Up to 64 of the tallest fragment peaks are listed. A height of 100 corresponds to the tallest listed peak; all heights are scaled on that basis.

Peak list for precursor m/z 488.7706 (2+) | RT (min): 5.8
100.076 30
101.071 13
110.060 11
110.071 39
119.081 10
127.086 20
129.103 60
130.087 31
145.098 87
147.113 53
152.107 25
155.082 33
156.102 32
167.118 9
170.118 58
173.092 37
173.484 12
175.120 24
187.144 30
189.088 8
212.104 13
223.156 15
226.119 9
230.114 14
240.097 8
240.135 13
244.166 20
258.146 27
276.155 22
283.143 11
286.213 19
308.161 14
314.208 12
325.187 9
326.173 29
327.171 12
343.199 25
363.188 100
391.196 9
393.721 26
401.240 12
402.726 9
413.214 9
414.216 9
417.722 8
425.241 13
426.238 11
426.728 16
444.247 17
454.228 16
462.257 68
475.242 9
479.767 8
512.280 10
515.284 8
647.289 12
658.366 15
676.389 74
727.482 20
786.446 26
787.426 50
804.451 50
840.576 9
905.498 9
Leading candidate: ATQK(hib)VSEK
Chance of being right: 90%
Explained intensity: 59% | Cleavages seen: 7 of 7 | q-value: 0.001
Ions assigned: 101.071 = imm Q, 129.103 = y1-H2O, 130.087 = y1-NH3, 145.098 = a2, 147.113 = y1, 155.082 = b2-H2O, 173.092 = b2, 212.104 = internal TQ-H2O, 230.114 = internal TQ, 258.146 = b4^2, 276.155 = y2, 283.143 = b3-H2O, 286.213 = internal K(hib)V-CO, 314.208 = internal K(hib)V, 343.199 = internal QK(hib), 363.188 = y3, 393.721 = y6-H2O^2, 401.240 = internal K(hib)VS, 402.726 = y6^2, 444.247 = y4-H2O, 462.257 = y4, 479.767 = p-H2O^2, 515.284 = b4, 676.389 = y5, 787.426 = y6-NH3, 804.451 = y6, 905.498 = y7

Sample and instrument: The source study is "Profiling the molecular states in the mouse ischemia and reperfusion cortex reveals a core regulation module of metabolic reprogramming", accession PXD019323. The biological material was derived from Mus musculus. The peptides result from digestion with trypsin. Instrument = Q Exactive Plus; fragmentation = HCD.